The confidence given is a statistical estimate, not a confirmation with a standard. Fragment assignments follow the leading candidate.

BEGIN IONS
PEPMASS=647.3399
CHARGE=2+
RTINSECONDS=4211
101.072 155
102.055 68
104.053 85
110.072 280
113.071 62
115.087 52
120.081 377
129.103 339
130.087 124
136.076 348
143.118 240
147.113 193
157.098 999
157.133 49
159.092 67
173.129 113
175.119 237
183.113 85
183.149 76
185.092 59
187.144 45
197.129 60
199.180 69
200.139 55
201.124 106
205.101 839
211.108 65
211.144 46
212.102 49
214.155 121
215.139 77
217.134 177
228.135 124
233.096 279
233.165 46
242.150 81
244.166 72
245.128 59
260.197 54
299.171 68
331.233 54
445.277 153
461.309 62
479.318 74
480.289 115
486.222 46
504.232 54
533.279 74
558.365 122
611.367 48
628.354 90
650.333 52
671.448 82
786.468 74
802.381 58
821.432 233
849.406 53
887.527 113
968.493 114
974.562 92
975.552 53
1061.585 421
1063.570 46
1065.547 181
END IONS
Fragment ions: y1 +K (147.113) | y2 +L (260.197) | y3 +A (331.233) | y4 +N (445.277) | y5 +L (558.365) | y6 +L (671.448) | y7 +D (786.468) | y8 +T (887.527) | y9 +S (974.562) | y10 +S (1061.585) | b2 +TM (233.096) | b8 (849.406) | y1-H2O (129.103) | y1-NH3 (130.087) | a2 (205.101) | internal-LNA (299.171) | imm. M (104.053)
Rank 1: TMSSTDLLNALK (confidence 99%)
Elemental formula: C54H96N14O20S | Calculated mass: 1292.6646 Da | Precursor neutral mass: 1292.665 Da

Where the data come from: Sample: Homo sapiens. Recorded for this sample: material: liver tissue; method: LC-MS/MS, Q Exactive HF. Fragmented using HCD.